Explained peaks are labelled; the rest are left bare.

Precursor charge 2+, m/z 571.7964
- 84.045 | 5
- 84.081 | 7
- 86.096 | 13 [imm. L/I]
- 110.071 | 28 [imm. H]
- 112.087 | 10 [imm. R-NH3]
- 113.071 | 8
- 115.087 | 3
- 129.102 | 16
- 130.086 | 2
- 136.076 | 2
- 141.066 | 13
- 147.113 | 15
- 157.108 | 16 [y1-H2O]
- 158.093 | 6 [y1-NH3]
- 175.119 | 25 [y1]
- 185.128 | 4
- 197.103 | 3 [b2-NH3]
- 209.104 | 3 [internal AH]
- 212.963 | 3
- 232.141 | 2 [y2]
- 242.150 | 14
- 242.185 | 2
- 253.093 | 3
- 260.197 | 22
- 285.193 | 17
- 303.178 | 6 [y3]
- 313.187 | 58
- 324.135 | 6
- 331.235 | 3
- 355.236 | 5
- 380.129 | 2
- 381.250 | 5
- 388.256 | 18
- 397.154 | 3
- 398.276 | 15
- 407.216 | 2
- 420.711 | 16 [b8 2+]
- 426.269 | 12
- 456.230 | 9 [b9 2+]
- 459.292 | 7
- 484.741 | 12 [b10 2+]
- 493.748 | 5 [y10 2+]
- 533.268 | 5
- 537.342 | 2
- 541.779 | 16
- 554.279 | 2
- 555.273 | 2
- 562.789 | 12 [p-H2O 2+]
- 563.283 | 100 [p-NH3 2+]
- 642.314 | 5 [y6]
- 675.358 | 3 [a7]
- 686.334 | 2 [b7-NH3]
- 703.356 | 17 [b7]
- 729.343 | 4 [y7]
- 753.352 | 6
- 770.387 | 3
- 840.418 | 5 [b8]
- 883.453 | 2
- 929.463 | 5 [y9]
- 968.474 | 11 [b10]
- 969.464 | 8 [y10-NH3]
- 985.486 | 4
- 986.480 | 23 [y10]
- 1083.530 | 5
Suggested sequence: RGSISMAHAGR (tentative); or RGSLSMAHAGR (tentative)

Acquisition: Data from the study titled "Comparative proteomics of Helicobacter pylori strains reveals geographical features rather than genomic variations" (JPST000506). The sample: organism: Helicobacter pylori. Digestion: trypsin.